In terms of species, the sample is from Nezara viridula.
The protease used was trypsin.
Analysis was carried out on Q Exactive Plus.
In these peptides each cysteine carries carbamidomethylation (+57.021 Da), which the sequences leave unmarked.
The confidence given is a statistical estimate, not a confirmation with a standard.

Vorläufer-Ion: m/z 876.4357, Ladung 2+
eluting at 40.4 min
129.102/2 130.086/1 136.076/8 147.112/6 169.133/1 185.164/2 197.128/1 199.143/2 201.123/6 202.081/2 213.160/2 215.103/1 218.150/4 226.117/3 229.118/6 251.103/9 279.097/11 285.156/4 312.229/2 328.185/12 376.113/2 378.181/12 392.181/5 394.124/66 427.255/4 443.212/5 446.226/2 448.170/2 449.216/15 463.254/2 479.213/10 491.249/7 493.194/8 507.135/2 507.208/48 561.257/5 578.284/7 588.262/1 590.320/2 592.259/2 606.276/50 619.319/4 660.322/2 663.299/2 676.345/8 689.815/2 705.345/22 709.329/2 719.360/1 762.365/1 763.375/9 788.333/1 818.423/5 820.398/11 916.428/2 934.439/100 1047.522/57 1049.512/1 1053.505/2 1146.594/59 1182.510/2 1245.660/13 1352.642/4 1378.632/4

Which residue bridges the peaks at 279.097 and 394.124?
The separation is 115.027, consistent with aspartate (D) at residue mass 115.027.

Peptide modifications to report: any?
No, none.

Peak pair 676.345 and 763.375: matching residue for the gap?
A difference of 87.030 is observed; it matches serine (S), residue mass 87.032.

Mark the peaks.
y1 +K 147.112, y2 +A 218.150, y3 +C 378.181, y4 +A 449.216, y6 +GL 619.319, y7 +G 676.345, y8 +S 763.375, y9 +G 820.398, y11 +GG 934.439, y12 +I 1047.522, y13 +V 1146.594, y14 +V 1245.660, b2 +DY 279.097, b3 +D 394.124, b4 +L 507.208, b5 +V 606.276, b6 +V 705.345, b7 +I 818.423, y1-H2O 129.102, y1-NH3 130.086, y2-NH3 201.123, y11-H2O 916.428, b3-H2O 376.113, b5-H2O 588.262, a2 251.103, a4 479.213, a5 578.284, int(LV-CO) 185.164, int(VV) 199.143, int(GGS) 202.081, int(LV) 213.160, int(DL) 229.118, int(IGGG) 285.156, int(LVV) 312.229, int(DLV) 328.185, int(YDL) 392.181, int(DLVV) 427.255, int(YDLV) 491.249, Y immonium 136.076

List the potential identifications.
DYDLVVIGGGSGGLACAK
How sure: confident, 99%